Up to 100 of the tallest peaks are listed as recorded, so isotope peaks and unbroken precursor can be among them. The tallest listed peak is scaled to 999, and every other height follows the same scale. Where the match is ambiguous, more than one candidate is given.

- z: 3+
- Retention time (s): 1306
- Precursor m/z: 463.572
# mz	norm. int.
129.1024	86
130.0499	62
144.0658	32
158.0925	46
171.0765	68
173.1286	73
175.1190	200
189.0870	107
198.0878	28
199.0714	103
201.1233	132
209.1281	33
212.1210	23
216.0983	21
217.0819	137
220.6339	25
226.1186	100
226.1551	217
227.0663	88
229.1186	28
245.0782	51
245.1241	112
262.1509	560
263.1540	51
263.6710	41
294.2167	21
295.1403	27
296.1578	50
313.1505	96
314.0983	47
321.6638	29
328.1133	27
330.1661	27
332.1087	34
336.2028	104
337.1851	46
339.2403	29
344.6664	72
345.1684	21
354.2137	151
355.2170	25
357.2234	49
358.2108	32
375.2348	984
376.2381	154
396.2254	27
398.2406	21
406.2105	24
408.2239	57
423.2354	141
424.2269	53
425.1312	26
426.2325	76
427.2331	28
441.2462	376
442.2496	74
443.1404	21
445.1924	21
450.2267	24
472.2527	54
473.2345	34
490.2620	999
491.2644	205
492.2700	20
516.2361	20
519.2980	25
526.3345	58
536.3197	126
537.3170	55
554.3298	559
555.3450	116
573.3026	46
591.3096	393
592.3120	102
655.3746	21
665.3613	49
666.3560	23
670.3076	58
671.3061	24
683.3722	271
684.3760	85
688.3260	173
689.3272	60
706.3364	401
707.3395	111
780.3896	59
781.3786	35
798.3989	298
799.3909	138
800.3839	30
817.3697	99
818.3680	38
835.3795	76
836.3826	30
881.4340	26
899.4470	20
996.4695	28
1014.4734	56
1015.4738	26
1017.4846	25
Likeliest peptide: KPQSLEDTDLSR, probability 99%
Monoisotopic mass: 1387.6943 Da
Bonds covered: 10 of 11
Peak annotations:
m/z 175.1190: y1
m/z 262.1509: y2
m/z 375.2348: y3
m/z 490.2620: y4
m/z 591.3096: y5
m/z 296.1578: y5^2
m/z 706.3364: y6
m/z 835.3795: y7
m/z 226.1551: b2
m/z 354.2137: b3
m/z 441.2462: b4
m/z 554.3298: b5
m/z 683.3722: b6
m/z 798.3989: b7
m/z 899.4470: b8
m/z 450.2267: b8^2
m/z 1014.4734: b9
m/z 158.0925: y1-NH3
m/z 245.1241: y2-NH3
m/z 357.2234: y3-H2O
m/z 358.2108: y3-NH3
m/z 472.2527: y4-H2O
m/z 473.2345: y4-NH3
m/z 573.3026: y5-H2O
m/z 688.3260: y6-H2O
m/z 344.6664: y6-H2O^2
m/z 817.3697: y7-H2O
m/z 1017.4846: y9-H2O
m/z 209.1281: b2-NH3
m/z 336.2028: b3-H2O
m/z 337.1851: b3-NH3
m/z 423.2354: b4-H2O
m/z 212.1210: b4-H2O^2
m/z 536.3197: b5-H2O
m/z 665.3613: b6-H2O
m/z 780.3896: b7-H2O
m/z 781.3786: b7-NH3
m/z 881.4340: b8-H2O
m/z 996.4695: b9-H2O
m/z 526.3345: a5
m/z 655.3746: a6
m/z 173.1286: int SL-CO
m/z 189.0870: int DT-CO
m/z 198.0878: int QS-H2O
m/z 199.0714: int DT-H2O
m/z 201.1233: int SL
m/z 216.0983: int QS
m/z 217.0819: int DT
m/z 226.1186: int PQ
m/z 227.0663: int ED-H2O
m/z 229.1186: int DL
m/z 245.0782: int ED
m/z 295.1403: int PQS-H2O
m/z 313.1505: int PQS
m/z 314.0983: int DTD-H2O
m/z 330.1661: int SLE
m/z 332.1087: int DTD
m/z 426.2325: int PQSL
m/z 445.1924: int SLED
m/z 670.3076: int PQSLED
m/z 263.1540: y2 iso1
m/z 345.1684: y6-H2O^2 iso1
m/z 355.2170: b3 iso1
m/z 376.2381: y3 iso1
m/z 427.2331: int PQSL iso1
m/z 442.2496: b4 iso1
m/z 491.2644: y4 iso1
m/z 492.2700: y4 iso2
m/z 592.3120: y5 iso1
m/z 671.3061: int PQSLED iso1
m/z 684.3760: b6 iso1
m/z 689.3272: y6-H2O iso1
m/z 707.3395: y6 iso1
m/z 818.3680: y7-H2O iso1
m/z 836.3826: y7 iso1
m/z 1015.4738: b9 iso1

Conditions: Sample details: run type: standard. Peptides were fragmented with HCD. No biological sample was used; the peptides were synthesised.